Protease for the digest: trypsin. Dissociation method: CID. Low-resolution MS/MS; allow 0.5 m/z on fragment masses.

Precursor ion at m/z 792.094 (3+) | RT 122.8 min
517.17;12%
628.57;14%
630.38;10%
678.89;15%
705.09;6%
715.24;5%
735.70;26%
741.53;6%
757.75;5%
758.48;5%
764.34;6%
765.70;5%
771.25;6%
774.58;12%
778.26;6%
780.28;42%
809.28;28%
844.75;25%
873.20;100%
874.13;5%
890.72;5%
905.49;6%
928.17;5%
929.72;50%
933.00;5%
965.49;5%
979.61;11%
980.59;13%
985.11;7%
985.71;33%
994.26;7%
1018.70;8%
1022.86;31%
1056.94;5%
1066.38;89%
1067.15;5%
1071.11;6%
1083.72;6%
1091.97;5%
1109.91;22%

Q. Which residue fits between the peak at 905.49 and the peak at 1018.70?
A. The separation is 113.21, consistent with leucine or isoleucine (L/I) at residue mass 113.08.

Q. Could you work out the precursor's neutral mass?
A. 2373.260 Da, where the mass equals 3 times (m/z − 1.00728).

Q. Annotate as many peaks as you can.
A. y11^2 628.57, y12^2 +T 678.89, y13^2 +I 735.70, y14^2 +F 809.28, y15^2 +A 844.75, y16^2 +G 873.20, y17^2 +L 929.72, y18^2 +E 994.26, y19^2 +G 1022.86, y20^2 +S 1066.38, y21^2 +S 1109.91, b5 517.17, b6 +L 630.38, b8 +GA 758.48, b9 +F 905.49, b10 +I 1018.70

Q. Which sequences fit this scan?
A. [+57.0215]-VSSGELGAFITPIDITADKINR, probability 0.85

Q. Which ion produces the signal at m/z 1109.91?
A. Ion y21^2 is the peak at m/z 1109.91: the last 21 residues (SSGELGAFITPIDITADKINR), charge 2+.